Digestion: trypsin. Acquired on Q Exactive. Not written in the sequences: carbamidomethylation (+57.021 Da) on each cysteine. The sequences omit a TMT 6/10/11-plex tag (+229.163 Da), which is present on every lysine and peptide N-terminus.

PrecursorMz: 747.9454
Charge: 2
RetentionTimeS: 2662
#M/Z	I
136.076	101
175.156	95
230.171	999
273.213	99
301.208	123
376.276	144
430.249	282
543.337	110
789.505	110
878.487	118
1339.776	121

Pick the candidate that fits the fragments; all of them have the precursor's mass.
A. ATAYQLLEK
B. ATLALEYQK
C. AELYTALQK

Which one? C, AELYTALQK.

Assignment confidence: 99%
Assigned peaks: y1+ +K at 376.276, y5+ at 789.505, b1+ +A at 301.208, b2+ +E at 430.249, b3+ +L at 543.337, b6+ +YTA at 878.487, a1+ at 273.213, imm. Y at 136.076, intact tag at 230.171